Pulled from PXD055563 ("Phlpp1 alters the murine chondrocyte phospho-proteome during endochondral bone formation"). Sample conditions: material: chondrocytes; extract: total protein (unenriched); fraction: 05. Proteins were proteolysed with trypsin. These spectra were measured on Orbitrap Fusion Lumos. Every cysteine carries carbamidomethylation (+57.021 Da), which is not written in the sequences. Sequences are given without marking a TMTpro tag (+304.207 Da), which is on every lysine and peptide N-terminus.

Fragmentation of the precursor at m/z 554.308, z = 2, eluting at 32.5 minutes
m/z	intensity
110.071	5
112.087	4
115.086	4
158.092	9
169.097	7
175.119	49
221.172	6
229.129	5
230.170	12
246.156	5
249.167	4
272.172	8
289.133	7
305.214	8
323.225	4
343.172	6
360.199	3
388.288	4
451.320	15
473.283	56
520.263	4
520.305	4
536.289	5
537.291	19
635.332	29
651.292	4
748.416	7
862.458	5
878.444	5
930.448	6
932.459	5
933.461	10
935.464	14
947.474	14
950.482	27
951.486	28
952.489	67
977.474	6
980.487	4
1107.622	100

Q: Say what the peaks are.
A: 473.283 [y4], 175.119 [y1], 635.332 [b4], 158.092 [y1-NH3], 305.214 [cleaved tag], 748.416 [b5], 343.172 [y3-NH3], 246.156 [y2], 862.458 [b6], 229.129 [y2-NH3], 520.305 [b3], 112.087 [immonium R-NH3], 360.199 [y3]

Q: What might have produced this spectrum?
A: GSADLNAR
Reliability: confident, 99%
Lower-ranked matches: none close

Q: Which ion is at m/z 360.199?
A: At m/z 360.199: y3, corresponding to the last 3 residues (NAR), charge 1+.

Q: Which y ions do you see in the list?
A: y1, y2, y3 and y4.

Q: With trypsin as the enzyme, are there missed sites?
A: No missed cleavages.